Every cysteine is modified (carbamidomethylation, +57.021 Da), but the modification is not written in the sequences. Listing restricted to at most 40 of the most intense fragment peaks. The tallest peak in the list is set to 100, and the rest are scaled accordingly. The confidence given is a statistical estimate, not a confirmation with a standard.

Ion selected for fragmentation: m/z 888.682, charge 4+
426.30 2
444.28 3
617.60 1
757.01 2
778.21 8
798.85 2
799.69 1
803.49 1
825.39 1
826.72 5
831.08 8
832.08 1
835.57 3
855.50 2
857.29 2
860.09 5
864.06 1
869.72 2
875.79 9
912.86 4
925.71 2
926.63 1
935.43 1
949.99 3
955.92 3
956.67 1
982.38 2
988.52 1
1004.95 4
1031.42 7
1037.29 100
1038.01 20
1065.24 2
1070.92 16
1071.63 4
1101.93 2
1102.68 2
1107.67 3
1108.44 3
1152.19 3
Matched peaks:
b4 444.28
y20^3 831.08
y14^2 857.29
y25^3 1037.29
y26^3 1070.92
Proposed peptides:
1. VDQTPFEEDQTWLLHSIPVQQLEMHHHEK | probable, 90%
Modified residues: none | Elemental formula: C158H235N43O49S | Monoisotopic mass: 3550.6940 Da | Backbone bonds with an ion: 4 of 28 | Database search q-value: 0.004 | Protein's organism: Trypanosoma brucei | Residues whose order the peaks leave open: V1-Q3, P5-D9, Q10-H15, S16-K29

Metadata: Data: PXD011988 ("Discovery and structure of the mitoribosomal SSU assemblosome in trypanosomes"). organism=Trypanosoma brucei brucei TREU927. Affinity-purified small subunit assembly intermediate of the Trypanosoma brucei mitochondrial ribosome was analysed by LC-MS/MS to inventory mitoribosomal proteins and maturation factors. The inventory supported a cryo-EM structure. No comparison groups are designed. Recorded for this sample: strain: TREU927; material: affinity-purified mitoribosomal small subunit assembly intermediate. Digest: trypsin. The peptides were measured on LTQ Orbitrap Elite. Fragments were measured at unit resolution, so match them within 0.5 m/z.